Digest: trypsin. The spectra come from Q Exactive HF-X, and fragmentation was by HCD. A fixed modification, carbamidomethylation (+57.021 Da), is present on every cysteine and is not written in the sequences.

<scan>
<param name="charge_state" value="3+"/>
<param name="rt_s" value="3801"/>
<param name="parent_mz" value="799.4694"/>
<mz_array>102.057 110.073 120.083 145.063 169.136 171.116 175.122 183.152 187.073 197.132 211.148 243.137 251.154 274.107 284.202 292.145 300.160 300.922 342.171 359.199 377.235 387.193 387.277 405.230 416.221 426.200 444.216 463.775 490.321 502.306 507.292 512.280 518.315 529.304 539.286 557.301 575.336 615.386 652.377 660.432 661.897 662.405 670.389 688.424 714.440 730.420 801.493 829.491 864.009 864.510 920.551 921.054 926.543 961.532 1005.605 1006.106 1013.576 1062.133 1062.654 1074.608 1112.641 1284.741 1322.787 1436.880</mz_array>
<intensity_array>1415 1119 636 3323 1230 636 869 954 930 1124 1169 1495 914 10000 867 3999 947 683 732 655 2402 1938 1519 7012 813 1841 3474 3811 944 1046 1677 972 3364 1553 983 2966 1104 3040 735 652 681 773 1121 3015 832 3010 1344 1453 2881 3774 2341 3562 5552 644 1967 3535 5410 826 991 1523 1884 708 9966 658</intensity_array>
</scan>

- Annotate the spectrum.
  175.122	y1
387.277	y3
502.306	y4
615.386	y5
730.420	y6
829.491	y7
926.543	y8
463.775	y8++
1013.576	y9
507.292	y9++
1112.641	y10
1322.787	y12
661.897	y12++
864.009	y16++
920.551	y17++
1005.605	y19++
145.063	b2
274.107	b3
387.193	b4
444.216	b5
557.301	b6
670.389	b7
961.532	b10
1074.608	b11
1284.741	b13
426.200	b5-H2O
539.286	b6-H2O
652.377	b7-H2O
359.199	a4
416.221	a5
529.304	a6
169.136	internal PV-CO
171.116	internal LG
183.152	internal LP-CO
187.073	internal GE
197.132	internal PV
211.148	internal LP
243.137	internal EL
251.154	internal HI
284.202	internal LGI
292.145	internal PGH
300.160	internal GEL
405.230	internal LPGH
102.057	imm E
110.073	imm H
662.405	y12++ 13C
864.510	y16++ 13C
921.054	y17++ 13C
1006.106	y19++ 13C

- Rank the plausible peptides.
  SGELGILPGHIPLVSPVDIDIVR
Probability: 0.99
Close rivals: none

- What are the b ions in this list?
  b2, b3, b4, b5, b6, b7, b10, b11 and b13.

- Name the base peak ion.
  Ion: b3. m/z: 274.107. Corresponds to the first 3 residues (SGE), charge 1+.

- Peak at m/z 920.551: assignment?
  The identity of the m/z 920.551 peak is y17++: the last 17 residues (LPGHIPLVSPVDIDIVR), charge 2+.